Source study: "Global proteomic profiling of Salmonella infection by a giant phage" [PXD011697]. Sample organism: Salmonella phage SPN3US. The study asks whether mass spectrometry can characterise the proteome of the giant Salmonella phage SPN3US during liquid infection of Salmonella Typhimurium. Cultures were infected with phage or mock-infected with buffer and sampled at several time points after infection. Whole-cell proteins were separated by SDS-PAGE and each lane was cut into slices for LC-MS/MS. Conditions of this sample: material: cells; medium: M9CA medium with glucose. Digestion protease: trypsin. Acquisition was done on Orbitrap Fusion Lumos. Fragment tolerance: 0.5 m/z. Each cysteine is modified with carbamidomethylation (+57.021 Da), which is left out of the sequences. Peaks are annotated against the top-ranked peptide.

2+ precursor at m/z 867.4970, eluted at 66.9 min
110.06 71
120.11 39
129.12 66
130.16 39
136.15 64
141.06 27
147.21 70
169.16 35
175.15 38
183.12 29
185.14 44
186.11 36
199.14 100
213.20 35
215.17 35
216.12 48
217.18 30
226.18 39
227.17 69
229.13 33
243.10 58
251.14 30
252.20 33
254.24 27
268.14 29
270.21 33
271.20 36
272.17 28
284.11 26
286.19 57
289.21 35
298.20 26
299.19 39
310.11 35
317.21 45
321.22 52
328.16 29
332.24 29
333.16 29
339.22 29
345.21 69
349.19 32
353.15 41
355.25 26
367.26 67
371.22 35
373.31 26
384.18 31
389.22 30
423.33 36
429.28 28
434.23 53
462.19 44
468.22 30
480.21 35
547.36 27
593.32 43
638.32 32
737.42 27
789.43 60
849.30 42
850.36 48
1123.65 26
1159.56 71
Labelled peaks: 147.21 y1 | 310.11 y2 | 423.33 y3 | 593.32 y5 | 789.43 y7 | 1159.56 y11 | 227.17 b2 | 298.20 b3 | 355.25 b4 | 1123.65 b12-H2O | 199.14 a2 | 270.21 a3 | 547.36 a6 | 136.15 imm. Y
Assignment: LIAGGYPATTPVAVIYK, 99%
Modified residues: none; Precursor mass error: +1.8 ppm; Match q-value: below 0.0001; Stretches of unproven order: G5-Y6, P7-T10, P11-V12, A13-V14